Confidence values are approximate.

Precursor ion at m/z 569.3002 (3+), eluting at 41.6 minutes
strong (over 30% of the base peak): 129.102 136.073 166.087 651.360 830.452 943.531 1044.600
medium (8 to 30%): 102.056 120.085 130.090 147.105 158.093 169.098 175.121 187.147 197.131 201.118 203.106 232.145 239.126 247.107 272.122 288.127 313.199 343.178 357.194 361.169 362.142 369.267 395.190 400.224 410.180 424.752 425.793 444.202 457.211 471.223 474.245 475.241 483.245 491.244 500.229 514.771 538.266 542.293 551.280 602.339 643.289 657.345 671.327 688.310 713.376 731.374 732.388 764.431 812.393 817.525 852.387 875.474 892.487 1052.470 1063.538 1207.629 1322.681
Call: VGDLNYTIVEKNQGR - 99%
Modified residues: none
Molecular formula: C73H120N22O25
Monoisotopic mass: 1704.8795 Da
Share of listed intensity explained: 39%
Protein: L-threonine dehydratase biosynthetic IlvA (ilvA, Q04513)
Protein positions: 262-276
Observed mass: 1704.879 Da
Order taken from the database: V1-D3, L4-N5, N12-Q13
Ion assignments:
| m/z | ion |
|---|---|
| 175.121 | y1 +R |
| 232.145 | y2 +G |
| 474.245 | y4 +NQ |
| 602.339 | y5 +K |
| 731.374 | y6 +E |
| 830.452 | y7 +V |
| 943.531 | y8 +I |
| 1044.600 | y9 +T |
| 1207.629 | y10 +Y |
| 272.122 | b3 +VGD |
| 158.093 | y1-NH3 |
| 343.178 | y3-NH3 |
| 457.211 | y4-NH3 |
| 713.376 | y6-H2O |
| 357.194 | y6-H2O²⁺ |
| 129.102 | a2 |
| 102.056 | immonium E |
| 136.073 | immonium Y |

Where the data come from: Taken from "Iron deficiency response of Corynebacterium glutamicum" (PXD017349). The sample is from Corynebacterium glutamicum ATCC 13032. Sample details: strain: ATCC 13032; genotype: wild type; material: cells; medium: glucose minimal medium; time: late exponential phase; treatment: regular iron; dose: 36 µM iron. Peptides were generated by digestion with trypsin. The experiment used TripleTOF 6600 as its mass spectrometer.